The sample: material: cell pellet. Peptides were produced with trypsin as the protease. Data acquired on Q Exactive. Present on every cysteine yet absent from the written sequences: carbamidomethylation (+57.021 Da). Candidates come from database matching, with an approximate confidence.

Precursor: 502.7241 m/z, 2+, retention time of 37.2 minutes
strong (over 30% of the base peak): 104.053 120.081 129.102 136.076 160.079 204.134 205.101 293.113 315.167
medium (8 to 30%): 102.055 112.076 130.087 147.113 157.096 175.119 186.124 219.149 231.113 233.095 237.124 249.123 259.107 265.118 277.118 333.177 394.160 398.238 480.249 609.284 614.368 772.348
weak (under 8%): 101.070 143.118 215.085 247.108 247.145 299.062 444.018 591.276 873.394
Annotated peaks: 147.113 [y(1)]; 204.134 [y(2)]; 333.177 [y(3)]; 480.249 [y(4)]; 609.284 [y(5)]; 772.348 [y(6)]; 873.394 [y(7)]; 233.095 [b(2)]; 129.102 [y(1)-H2O]; 130.087 [y(1)-NH3]; 186.124 [y(2)-H2O]; 315.167 [y(3)-H2O]; 591.276 [y(5)-H2O]; 215.085 [b(2)-H2O]; 205.101 [a(2)]; 237.124 [int(TY-CO)]; 247.108 [int(TY-H2O)]; 249.123 [int(EF-CO)]; 259.107 [int(EF-H2O)]; 265.118 [int(TY)]; 277.118 [int(EF)]; 293.113 [int(YE)]; 394.160 [int(TYE)]; 102.055 [imm. E]; 104.053 [imm. M]; 120.081 [imm. F]; 136.076 [imm. Y]
Top candidate: MTYEFEGK [confident, 99%]
Mods: none
Molecular formula: C45H65N9O15S
Monoisotopic mass: 1003.4321 Da
Precursor error: +1.6 ppm
Cleavages seen: 7 of 7
Order not shown by the fragments: none